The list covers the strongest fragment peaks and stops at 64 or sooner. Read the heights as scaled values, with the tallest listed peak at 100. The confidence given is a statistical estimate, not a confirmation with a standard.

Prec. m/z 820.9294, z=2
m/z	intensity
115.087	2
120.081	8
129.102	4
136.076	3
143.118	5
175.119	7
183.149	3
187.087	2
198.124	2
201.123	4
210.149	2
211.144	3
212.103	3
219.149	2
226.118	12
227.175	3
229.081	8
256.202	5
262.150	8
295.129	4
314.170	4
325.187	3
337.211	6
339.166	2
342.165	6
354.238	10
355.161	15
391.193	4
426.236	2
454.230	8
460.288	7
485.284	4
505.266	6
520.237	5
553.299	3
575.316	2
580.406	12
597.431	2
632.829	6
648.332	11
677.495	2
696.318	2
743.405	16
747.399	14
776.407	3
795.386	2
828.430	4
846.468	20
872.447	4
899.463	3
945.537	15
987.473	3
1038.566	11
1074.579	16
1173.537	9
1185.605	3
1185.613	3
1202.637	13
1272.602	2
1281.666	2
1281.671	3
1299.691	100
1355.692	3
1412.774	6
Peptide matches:
1) (+42.01)-ADLPQEVVVKEESR (prob. 0.99)
Calculated monoisotopic mass: 1639.8417 Da; Intensity explained: 63%
Explained peaks: 175.119 y1, 183.149 internal LP-CO, 198.124 internal PQ-CO, 211.144 internal LP, 226.118 internal PQ, 229.081 b2, 262.150 y2, 314.170 a3, 342.165 b3, 355.161 internal PQE, 391.193 y3, 454.230 internal DLPQ, 520.237 y4, 553.299 internal PQEVV, 648.332 y5, 696.318 b6, 747.399 y6, 795.386 b7, 846.468 y7, 945.537 y8, 1074.579 y9, 1185.613 y10-NH3, 1202.637 y10, 1281.671 y11-H2O, 1299.691 y11, 1412.774 y12

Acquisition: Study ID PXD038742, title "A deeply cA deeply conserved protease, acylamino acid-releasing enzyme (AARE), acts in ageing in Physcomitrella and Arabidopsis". Conditions of this sample: organism: Physcomitrella patens. enzyme=trypsin. For these measurements the instrument was Q Exactive.